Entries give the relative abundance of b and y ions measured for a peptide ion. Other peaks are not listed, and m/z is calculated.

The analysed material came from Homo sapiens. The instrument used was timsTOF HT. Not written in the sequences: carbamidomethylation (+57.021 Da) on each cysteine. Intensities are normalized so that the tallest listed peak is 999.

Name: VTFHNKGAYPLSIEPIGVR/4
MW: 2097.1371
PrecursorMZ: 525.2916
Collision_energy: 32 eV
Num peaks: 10
331.209 504 y3
444.293 999 y4
541.346 641 y5
558.285 358 b10^2+
670.388 257 y6
727.389 550 b6
784.410 687 b7
855.447 376 b8
870.504 614 y8
1018.510 385 b9

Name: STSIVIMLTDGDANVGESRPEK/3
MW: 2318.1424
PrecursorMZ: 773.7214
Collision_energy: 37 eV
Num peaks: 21
373.208 968 y3
389.203 372 b4
488.271 403 b5
601.356 410 b6
616.341 465 y5
629.805 550 y12^2+
687.318 519 y13^2+
737.842 395 y14^2+
794.384 581 y15^2+
802.405 496 y7
859.904 999 y16^2+
901.474 519 y8
916.446 503 y17^2+
965.981 829 y18^2+
1015.517 527 y9
1022.523 325 y19^2+
1066.039 387 y20^2+
1086.554 318 y10
1201.581 318 y11
1258.602 271 y12
1587.761 310 y15

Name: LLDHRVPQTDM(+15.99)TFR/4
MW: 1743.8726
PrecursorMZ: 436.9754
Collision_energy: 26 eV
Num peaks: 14
322.187 999 y2
423.235 261 y3
479.261 379 b4
530.799 771 b9^2+
570.270 340 y4
588.312 392 b10^2+
633.817 242 y10^2+
635.362 333 b5
661.830 659 b11^2+
685.297 215 y5
734.431 627 b6
816.402 490 y13^2+
914.404 379 y7
959.542 392 b8

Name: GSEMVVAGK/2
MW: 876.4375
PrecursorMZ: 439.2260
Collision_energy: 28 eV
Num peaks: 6
274.103 999 b3
275.171 715 y3
374.240 715 y4
473.308 450 y5
604.349 940 y6
733.391 548 y7

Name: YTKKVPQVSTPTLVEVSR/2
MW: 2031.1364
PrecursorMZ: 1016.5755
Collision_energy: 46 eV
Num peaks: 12
361.219 803 y3
490.262 618 y4
521.308 618 b4
589.330 463 y5
620.377 999 b5
900.515 381 y8
944.556 309 b8
1001.563 360 y9
1088.595 360 y10
1132.636 330 b10
1187.663 340 y11
1412.774 896 y13